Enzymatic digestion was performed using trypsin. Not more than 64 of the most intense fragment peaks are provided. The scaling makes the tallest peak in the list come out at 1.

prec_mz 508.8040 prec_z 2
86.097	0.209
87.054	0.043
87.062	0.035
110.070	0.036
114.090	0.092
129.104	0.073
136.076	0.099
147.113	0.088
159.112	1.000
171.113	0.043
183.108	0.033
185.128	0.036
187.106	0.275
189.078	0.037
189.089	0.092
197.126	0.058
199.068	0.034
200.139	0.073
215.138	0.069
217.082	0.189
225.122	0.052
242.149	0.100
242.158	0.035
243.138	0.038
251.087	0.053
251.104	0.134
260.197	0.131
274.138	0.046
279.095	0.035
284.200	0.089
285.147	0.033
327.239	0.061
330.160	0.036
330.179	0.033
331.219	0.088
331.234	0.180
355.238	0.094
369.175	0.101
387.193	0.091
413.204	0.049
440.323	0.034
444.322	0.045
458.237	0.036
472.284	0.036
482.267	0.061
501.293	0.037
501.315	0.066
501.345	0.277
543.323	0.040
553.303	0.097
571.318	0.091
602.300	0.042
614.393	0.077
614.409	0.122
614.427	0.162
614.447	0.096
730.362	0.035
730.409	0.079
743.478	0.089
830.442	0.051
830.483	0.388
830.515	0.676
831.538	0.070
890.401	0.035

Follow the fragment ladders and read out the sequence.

Precursor (2+) at m/z 508.8040: neutral mass 1015.593 Da.

y ladder from the C-terminus, baseline water + proton = 19.018:
y1 147.113: +128.095 = K
y2 260.197: +113.084 = L/I
y3 331.234: +71.037 = A
y4 444.322: +113.088 = L/I
y5 501.345: +57.023 = G
y6 614.427: +113.082 = L/I
y7 743.478: +129.051 = E
Remainder from the last y ion to MH+: 273.12 = a gap that may be C(+57.02) + L/I, or S + W (this step gives no order)

b series, N-terminal end first, starting from the mass of a proton (1.007):
b 187.106: +186.099 = a gap that may be W, or S + V (this step gives no order)
b 274.138: +87.032 = S

Together the steps give <gap 186.099>SELGLALK, with each open stretch written as its mass. Each L may be isoleucine.

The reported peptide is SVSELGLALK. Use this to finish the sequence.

The gap of 186.099 is SV, calculated 186.100.
Calculated mass 1015.591 Da; observed 1015.593 Da.

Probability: 99%
Fragment ions: a2 159.112; y8 830.483; y5 501.345; b2 187.106; L/I immonium 86.097; int(SE) 217.082; y3 331.234; y6 614.427; y2 260.197; int(GLA) 242.149; int(LGLA) 355.238; int(SE-28) 189.089; int(SELG) 387.193; int(LGL) 284.200; y7 743.478; y1 147.113; y1-18 129.104; int(EL-28) 215.138; int(EL-18) 225.122; b3 274.138; y4 444.322; int(LG) 171.113; int(EL) 243.138; int(LA) 185.128; int(SEL) 330.160; int(SE-18) 199.068